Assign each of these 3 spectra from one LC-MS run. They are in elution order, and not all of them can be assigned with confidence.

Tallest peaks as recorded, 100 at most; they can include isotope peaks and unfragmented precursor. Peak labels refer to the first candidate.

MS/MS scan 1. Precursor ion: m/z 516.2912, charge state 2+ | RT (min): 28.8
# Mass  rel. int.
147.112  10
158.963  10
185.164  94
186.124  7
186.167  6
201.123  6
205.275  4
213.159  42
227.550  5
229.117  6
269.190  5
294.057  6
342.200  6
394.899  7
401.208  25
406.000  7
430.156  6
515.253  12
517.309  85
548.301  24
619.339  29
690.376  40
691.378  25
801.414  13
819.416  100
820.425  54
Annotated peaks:
- 819.42: y7
- 185.16: a2
- 820.43: y7 M+1
- 213.16: b2
- 690.38: y6
- 619.34: y5
- 691.38: y6 M+1
- 401.21: y7-H2O++
- 548.30: y4
- 147.11: y1
- 342.20: b3
- 186.17: a2 M+1
- 229.12: internal VE
- 201.12: internal VE-CO
Likeliest peptide: LVEAASK(cam)EK (0.70)
Measured neutral mass: 1030.568 Da

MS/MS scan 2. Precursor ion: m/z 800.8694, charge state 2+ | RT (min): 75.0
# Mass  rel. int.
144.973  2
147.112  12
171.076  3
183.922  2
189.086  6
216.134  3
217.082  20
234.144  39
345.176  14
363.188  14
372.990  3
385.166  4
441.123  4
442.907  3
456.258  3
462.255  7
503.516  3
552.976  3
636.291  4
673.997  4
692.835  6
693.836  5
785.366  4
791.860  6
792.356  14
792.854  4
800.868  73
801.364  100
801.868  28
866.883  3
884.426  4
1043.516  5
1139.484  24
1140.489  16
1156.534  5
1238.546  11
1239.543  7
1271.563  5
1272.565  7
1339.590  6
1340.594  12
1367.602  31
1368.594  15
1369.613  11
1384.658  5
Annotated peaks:
- 801.36: precursor++ M+1
- 800.87: precursor++
- 234.14: y2
- 1367.60: b13
- 801.87: precursor++ M+2
- 1139.48: b11
- 217.08: b2
- 1140.49: b11 M+1
- 345.18: y3-H2O
- 792.36: precursor-NH3++
- 363.19: y3
- 147.11: y1
- 1238.55: b12
- 462.26: y4
- 1239.54: b12 M+1
- 1272.57: y12 M+1
- 692.84: y13++
- 189.09: a2
- 791.86: precursor-H2O++
- 1339.59: a13
- 1384.66: y13
- 1271.56: y12
- 1156.53: y11
- 792.85: precursor-NH3++ M+1
- 636.29: y12++
- 785.37: y7
- 884.43: y8
- 216.13: y2-H2O
Likeliest peptide: SELDNGTVTAEVESK and a sodium ion in place of a proton (+21.982 Da), position not fixed by the fragments (0.90)
Taxon: Bdellovibrio bacteriovorus
Measured neutral mass: 1599.724 Da

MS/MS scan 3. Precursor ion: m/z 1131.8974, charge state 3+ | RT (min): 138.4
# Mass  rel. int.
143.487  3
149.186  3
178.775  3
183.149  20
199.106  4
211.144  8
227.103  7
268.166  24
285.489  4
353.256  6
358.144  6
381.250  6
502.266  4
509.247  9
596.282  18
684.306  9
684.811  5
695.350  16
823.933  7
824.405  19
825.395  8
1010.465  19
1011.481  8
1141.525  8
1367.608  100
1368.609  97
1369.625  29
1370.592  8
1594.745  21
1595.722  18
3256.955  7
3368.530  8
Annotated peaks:
- 1367.61: y11
- 1368.61: y11 M+1
- 268.17: b3
- 1594.75: y13
- 183.15: internal LP-CO
- 1010.47: y8
- 824.41: y7
- 596.28: y5
- 695.35: y6
- 509.25: y4
- 684.31: y11++
- 211.14: internal LP
- 1141.53: y9
- 227.10: internal PE
- 381.25: b4
- 353.26: a4
- 358.14: internal PEM
- 684.81: y11++ M+1
Likeliest peptide: GLPIPTATGGATQSGYLTLNLPEMWEVSGYNR (0.90)
Matched intensity: 78%
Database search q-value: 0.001
Taxon: Escherichia coli
Measured neutral mass: 3392.670 Da
Order not fixed by the main ion series: G1-P3, P5-L19, N20-L21, P22-E23, G29-R32

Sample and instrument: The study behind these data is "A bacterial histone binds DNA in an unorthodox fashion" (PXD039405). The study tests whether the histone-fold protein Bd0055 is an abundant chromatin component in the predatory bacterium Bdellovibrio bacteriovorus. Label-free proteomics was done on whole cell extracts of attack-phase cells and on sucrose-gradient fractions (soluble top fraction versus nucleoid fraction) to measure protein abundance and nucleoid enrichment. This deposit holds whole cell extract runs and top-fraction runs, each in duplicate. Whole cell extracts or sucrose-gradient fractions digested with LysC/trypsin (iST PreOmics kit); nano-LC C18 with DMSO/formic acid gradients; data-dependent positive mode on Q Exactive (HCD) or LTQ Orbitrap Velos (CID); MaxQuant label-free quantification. Recorded for this sample: organism: Bdellovibrio bacteriovorus; material: cells; extract: whole cell extract; method: Q Exactive, HCD, 120 min gradient. Proteolysis was carried out with trypsin. Fragmentation method: HCD.